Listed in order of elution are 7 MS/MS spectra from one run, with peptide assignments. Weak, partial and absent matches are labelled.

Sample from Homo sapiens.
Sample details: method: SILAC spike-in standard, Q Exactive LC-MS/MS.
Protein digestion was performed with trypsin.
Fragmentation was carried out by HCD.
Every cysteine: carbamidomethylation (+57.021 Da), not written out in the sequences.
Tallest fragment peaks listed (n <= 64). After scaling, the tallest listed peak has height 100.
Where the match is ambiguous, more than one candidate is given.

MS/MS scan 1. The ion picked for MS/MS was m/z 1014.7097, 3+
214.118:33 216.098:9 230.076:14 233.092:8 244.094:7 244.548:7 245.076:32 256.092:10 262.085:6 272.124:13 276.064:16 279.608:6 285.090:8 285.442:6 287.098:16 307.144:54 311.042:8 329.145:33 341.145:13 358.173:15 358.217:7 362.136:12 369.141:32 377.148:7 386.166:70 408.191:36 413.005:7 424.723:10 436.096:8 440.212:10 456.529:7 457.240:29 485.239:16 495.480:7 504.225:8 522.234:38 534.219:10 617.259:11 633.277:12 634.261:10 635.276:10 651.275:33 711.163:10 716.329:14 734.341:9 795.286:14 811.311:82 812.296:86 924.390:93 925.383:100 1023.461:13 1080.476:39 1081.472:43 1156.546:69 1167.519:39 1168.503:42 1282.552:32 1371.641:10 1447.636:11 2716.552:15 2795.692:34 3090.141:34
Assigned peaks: 924.390 (y7), 811.311 (y6), 386.166 (b4), 307.144 (y2), 1081.472 (y9 isotope), 1080.476 (y9), 1167.519 (y10), 522.234 (y4), 408.191 (y3), 651.275 (y5), 214.118 (b2), 329.145 (b3), 369.141 (b4-17), 1282.552 (y11), 245.076 (int. DE), 457.240 (a5), 287.098 (int. NDG), 485.239 (b5), 276.064 (int. CD), 358.173 (a4), 230.076 (int. ND), 1023.461 (y8), 272.124 (int. DGV), 633.277 (y5-18), 634.261 (y5-17), 216.098 (int. NT), 436.096 (int. CDC), 504.225 (y4-18), 244.094 (int. EN), 262.085 (int. TC)
Peptide candidates:
* VNDGVCDCCDGTDEYN[Deamidated]SGVICENTCK | almost certain
Modifications: deamidation on N16 | Intensity explained: 59% | Bonds covered: 14 of 25 | Source protein: Glucosidase 2 subunit beta (PRKCSH, P14314) | Position in protein: 92-117

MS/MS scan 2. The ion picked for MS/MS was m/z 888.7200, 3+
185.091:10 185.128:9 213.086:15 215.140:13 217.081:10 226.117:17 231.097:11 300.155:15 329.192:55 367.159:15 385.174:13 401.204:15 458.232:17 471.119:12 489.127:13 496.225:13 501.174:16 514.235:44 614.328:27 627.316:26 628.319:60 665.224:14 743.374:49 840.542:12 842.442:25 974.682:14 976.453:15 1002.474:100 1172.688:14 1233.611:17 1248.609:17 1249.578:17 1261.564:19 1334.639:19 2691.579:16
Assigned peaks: 1002.474 (y9), 329.192 (y3), 743.374 (y7), 614.328 (y6), 842.442 (y8), 1261.564 (y11), 458.232 (y4), 226.117 (int. PQ), 501.174 (int. PQCD), 213.086 (int. ET-18), 300.155 (b3), 401.204 (b4), 231.097 (int. ET)
Peptide candidates:
* GIETPQCDQSTGQCVCVEGVEGPR selected as M+1 | highly likely
Modifications: only the fixed ones | Intensity explained: 49% | Bonds covered: 9 of 23 | Source protein: Laminin subunit beta-1 (LAMB1, P07942) | Position in protein: 1138-1161

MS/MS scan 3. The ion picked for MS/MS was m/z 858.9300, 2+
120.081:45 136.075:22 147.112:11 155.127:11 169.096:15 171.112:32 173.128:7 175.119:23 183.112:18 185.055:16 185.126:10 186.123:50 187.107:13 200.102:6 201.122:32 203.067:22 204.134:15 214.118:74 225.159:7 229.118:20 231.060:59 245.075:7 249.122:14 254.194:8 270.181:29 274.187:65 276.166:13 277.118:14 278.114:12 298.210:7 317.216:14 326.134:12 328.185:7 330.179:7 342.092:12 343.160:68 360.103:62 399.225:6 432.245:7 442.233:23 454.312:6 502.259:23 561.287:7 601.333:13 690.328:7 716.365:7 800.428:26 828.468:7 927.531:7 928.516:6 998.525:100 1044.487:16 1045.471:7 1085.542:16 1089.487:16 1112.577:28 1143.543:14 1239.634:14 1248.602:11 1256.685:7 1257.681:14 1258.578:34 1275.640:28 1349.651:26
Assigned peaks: 998.525 (y9), 214.118 (b2), 343.160 (b3), 274.187 (y2), 186.123 (a2), 1112.577 (y10), 1275.640 (y11), 800.428 (y7), 175.119 (y1), 442.233 (b4), 136.075 (imm Y), 326.134 (b3-17), 328.185 (int. VQ[Deamidated]V)
Peptide candidates:
* NVQ[Deamidated]VYNPTPNSLDVR | highly likely
Modifications: deamidation on Q3 | Intensity explained: 39% | Bonds covered: 8 of 14 | Source protein: Collagen alpha-1(XII) chain (COL12A1, Q99715) | Position in protein: 1939-1953

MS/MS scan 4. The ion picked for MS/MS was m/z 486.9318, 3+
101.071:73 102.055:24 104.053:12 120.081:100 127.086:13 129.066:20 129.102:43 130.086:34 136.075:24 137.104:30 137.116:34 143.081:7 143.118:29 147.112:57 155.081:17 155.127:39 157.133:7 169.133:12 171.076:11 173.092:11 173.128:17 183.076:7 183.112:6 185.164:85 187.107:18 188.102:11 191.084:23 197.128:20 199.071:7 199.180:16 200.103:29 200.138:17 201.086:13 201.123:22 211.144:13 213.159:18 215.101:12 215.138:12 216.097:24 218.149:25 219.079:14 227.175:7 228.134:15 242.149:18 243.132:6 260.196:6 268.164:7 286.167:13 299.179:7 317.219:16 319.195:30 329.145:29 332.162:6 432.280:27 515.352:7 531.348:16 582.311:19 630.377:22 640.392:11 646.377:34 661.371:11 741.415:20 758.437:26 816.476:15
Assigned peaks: 101.071 (imm Q), 147.112 (y1), 129.102 (y1-18), 646.377 (y6), 130.086 (y1-17), 319.195 (y3), 200.103 (b2), 329.145 (b3), 432.280 (y4), 218.149 (y2), 201.123 (y2-17), 200.138 (y2-18), 531.348 (y5), 816.476 (y8), 183.076 (b2-17)
Peptide candidates:
* AQQ[Deamidated]VSQGLDVLTAK | more likely than not
* AQ[Deamidated]QVSQGLDVLTAK | less likely
Localization is not certain.
Source protein: Vinculin (VCL, P18206) | Position in protein: 353-366

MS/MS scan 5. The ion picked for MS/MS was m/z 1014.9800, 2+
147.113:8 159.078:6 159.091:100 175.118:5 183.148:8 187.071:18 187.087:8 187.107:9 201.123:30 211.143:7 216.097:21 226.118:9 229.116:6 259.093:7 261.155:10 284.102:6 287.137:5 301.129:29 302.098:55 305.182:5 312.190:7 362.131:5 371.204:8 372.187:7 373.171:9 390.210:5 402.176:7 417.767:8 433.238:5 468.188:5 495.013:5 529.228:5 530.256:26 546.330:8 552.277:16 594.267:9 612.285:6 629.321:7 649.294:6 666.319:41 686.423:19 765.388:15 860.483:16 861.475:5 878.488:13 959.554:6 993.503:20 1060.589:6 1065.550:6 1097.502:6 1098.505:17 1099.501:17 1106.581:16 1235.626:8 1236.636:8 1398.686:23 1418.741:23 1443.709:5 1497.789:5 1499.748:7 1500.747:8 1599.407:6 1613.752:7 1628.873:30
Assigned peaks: 159.091 (imm W), 666.319 (y5), 201.123 (a2), 1398.686 (y11), 993.503 (y8), 552.277 (y4), 1106.581 (y9), 765.388 (y6), 261.155 (y2), 147.113 (y1), 371.204 (y3-18), 1236.636 (y10 isotope), 1500.747 (y12 isotope), 1235.626 (y10), 1499.748 (y12), 372.187 (y3-17), 229.116 (b2), 649.294 (y5-17)
Peptide candidates:
* EVWN[Deamidated]TYELDLVNYQNK | more likely than not
* EVWNTYELDLVNYQNK selected as M+1 | less likely
Either deamidation, or the instrument picked a heavier isotope.
Source protein: Cytoplasmic dynein 1 heavy chain 1 (DYNC1H1, Q14204) | Position in protein: 1468-1483

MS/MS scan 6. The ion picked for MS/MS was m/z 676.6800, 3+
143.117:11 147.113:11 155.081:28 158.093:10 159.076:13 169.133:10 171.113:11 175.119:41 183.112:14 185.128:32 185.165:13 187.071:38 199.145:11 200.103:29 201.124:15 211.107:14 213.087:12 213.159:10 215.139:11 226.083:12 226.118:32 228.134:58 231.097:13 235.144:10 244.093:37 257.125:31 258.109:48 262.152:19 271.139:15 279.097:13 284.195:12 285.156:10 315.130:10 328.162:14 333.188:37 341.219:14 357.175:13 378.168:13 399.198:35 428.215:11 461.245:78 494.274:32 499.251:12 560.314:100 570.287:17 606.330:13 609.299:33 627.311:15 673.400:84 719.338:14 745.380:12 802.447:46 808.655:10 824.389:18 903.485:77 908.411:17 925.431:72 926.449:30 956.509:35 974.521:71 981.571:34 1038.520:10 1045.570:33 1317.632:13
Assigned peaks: 560.314 (y5), 673.400 (y6), 461.245 (y4), 903.485 (y8), 974.521 (y9), 228.134 (b2), 802.447 (y7), 175.119 (y1), 244.093 (int. NE), 333.188 (y3), 956.509 (y9-18), 609.299 (b7-18), 1045.570 (y10), 200.103 (int. QA), 262.152 (y2), 570.287 (b6), 627.311 (b7), 271.139 (int. QAA), 341.219 (int. LVQ), 211.107 (b2-17), 159.076 (int. AS), 185.165 (int. LV-28), 231.097 (int. TE), 357.175 (b3), 499.251 (b5), 213.087 (int. TE-18), 226.083 (int. NE-18), 428.215 (b4), 171.113 (int. GL), 143.117 (int. GL-28), 315.130 (int. NEA), 213.159 (int. LV), 158.093 (y1-17)
Peptide candidates:
* LNEAAAGLN[Deamidated]QAATELVQASR | about even
* LNEAAAGLNQ[Deamidated]AATELVQASR | less likely
Localization is not certain.
Source protein: Talin-1 (TLN1, Q9Y490) | Position in protein: 1242-1261

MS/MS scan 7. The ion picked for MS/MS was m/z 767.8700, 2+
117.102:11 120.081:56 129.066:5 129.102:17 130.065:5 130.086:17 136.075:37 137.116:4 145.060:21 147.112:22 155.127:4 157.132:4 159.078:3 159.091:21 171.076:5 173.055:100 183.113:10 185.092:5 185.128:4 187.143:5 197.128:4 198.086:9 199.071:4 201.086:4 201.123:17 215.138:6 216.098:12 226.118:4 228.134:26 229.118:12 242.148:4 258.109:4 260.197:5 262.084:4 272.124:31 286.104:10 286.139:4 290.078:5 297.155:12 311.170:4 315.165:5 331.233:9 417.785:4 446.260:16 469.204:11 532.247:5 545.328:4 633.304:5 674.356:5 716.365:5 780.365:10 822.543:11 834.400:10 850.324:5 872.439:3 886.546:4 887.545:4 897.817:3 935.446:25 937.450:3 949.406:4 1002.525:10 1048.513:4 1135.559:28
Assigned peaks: 173.055 (b1), 272.124 (b2), 1135.559 (y10), 228.134 (int. VQ), 935.446 (y8), 147.112 (y1), 145.060 (a1), 129.102 (y1-18), 201.123 (int. SL), 130.086 (y1-17), 446.260 (y4), 297.155 (int. VQS-18), 216.098 (int. QS), 229.118 (int. EV), 469.204 (b4-18), 834.400 (y7), 183.113 (int. SL-18), 331.233 (y3), 198.086 (int. QS-18), 215.138 (int. LT), 260.197 (y2), 290.078 (int. CE), 315.165 (int. VQS), 187.143 (int. LT-28), 185.128 (int. AL), 197.128 (int. LT-18), 262.084 (int. TC), 545.328 (y5), 157.132 (int. AL-28), 286.139 (int. VDA)
Peptide candidates:
* [Carbamyl]-Q[Deamidated]VQSLTCEVDALK | highly likely
Modifications: carbamylation on the N-terminus and deamidation on Q1 | Intensity explained: 62% | Bonds covered: 10 of 12 | Source protein: Vimentin (VIM, P08670) | Position in protein: 322-334